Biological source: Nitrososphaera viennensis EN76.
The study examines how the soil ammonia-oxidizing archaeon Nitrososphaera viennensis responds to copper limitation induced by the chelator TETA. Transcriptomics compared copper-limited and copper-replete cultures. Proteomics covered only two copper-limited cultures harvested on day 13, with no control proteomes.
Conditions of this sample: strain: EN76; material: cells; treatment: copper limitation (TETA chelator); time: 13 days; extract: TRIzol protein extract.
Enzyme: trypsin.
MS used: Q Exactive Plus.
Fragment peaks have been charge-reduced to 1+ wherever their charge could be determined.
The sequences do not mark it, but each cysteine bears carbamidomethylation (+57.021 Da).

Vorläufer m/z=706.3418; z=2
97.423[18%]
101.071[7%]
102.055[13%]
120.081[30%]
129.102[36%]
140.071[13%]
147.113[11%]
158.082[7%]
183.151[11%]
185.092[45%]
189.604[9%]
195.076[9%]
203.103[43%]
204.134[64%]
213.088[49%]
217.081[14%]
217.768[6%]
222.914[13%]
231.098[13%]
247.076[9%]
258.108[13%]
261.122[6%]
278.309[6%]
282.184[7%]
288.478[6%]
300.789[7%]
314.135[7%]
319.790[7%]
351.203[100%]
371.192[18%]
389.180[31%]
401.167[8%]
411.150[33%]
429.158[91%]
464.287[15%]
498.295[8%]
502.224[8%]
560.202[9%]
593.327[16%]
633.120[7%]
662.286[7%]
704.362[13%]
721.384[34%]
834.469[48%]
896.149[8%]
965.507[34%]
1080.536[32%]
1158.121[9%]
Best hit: ETTDMLQEIFGK, probability 99%
Calculated monoisotopic mass: 1410.6701 Da
Share of listed intensity explained: 71%
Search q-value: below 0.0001
Residues whose order the peaks leave open: E1-T2
What each peak is: {"351.203": "y3", "429.158": "b4-H2O", "204.134": "y2", "213.088": "b2-H2O", "834.469": "y7", "203.103": "a2", "129.102": "y1-H2O", "721.384": "y6", "965.507": "y8", "1080.536": "y9", "120.081": "imm F", "371.192": "int. LQE", "593.327": "y5", "464.287": "y4", "217.081": "int. TD", "704.362": "y6-NH3", "258.108": "int. QE", "102.055": "a1", "231.098": "b2", "147.113": "y1", "560.202": "b5-H2O", "247.076": "int. DM", "314.135": "b3-H2O", "101.071": "imm Q"}